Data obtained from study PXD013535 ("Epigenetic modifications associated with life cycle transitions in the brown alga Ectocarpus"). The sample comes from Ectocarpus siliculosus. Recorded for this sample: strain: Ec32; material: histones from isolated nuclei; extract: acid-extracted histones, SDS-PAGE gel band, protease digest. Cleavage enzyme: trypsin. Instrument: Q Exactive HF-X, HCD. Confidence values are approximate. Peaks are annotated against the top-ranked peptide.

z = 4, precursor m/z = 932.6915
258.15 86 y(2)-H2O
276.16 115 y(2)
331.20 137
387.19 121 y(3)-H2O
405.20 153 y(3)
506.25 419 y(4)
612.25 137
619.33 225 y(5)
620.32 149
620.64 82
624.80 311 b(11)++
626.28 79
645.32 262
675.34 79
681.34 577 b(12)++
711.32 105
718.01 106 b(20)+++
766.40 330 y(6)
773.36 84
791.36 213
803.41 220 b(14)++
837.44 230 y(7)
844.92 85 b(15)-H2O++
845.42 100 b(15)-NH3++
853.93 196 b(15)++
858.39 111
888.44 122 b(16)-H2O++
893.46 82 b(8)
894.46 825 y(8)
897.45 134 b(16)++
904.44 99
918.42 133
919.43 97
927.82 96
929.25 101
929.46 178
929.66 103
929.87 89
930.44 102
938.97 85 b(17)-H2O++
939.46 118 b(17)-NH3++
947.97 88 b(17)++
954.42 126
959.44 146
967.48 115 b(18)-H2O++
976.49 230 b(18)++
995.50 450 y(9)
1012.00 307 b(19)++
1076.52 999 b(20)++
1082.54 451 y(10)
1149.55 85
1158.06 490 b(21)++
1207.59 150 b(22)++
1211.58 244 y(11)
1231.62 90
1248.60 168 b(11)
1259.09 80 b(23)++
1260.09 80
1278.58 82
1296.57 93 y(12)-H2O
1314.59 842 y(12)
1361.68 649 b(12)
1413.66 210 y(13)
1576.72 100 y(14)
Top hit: VPTSHTRNPEEIPFTSTGAEYVCESTGAFLTEEK 99%
PTMs: none; Calculated mass: 3726.7359 Da; Mass error: +0.3 ppm; Taxon: Ectocarpus siliculosus; Order taken from the database: V1-N8, P9-E11, P13-F14, E33-K34